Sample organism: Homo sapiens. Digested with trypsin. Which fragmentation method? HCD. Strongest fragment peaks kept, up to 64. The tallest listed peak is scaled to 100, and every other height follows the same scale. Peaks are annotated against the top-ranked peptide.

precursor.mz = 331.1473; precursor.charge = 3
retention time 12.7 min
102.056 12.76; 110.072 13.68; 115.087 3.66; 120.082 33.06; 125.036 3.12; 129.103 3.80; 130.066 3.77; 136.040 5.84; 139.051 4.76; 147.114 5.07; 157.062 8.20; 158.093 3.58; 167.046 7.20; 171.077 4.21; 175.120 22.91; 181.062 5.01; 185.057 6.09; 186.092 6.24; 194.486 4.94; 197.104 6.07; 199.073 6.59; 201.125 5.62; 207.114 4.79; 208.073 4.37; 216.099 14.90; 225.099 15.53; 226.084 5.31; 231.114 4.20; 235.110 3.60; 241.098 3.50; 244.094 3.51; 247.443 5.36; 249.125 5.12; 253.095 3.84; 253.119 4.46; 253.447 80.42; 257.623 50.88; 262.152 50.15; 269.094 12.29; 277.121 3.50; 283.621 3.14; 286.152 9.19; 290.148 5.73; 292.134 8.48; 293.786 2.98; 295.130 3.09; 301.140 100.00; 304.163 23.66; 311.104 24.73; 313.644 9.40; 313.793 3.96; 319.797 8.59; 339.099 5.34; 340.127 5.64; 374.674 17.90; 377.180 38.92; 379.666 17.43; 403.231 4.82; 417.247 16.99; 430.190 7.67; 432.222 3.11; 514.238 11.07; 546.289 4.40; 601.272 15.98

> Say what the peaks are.
175.120 [y1 +R], 262.152 [y2 +S], 377.180 [y3 +D], 514.238 [y4 +H], 257.623 [y4++], 601.272 [y5 +S], 301.140 [y5++], 374.674 [y6++ +F], 244.094 [b2 +NE], 158.093 [y1-NH3], 292.134 [y5-H2O++], 430.190 [y7-H2O++], 226.084 [b2-H2O], 216.099 [a2], 197.104 [internal-SH-CO], 207.114 [internal-FS-CO], 225.099 [internal-SH], 235.110 [internal-FS], 249.125 [internal-EF-CO], 253.095 [internal-HD], 277.121 [internal-EF], 340.127 [internal-SHD], 102.056 [imm. E], 110.072 [imm. H], 120.082 [imm. F]

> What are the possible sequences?
NEFSHDSR, high

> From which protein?
Ras-related protein Rab-25 (RAB25, P57735), residues 35 to 42.

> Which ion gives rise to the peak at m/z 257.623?
m/z 257.623 is due to y4++, that is, the last 4 residues (HDSR), charge 2+.

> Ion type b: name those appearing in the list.
b2.

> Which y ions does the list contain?
y1, y2, y3, y4, y5 and y6.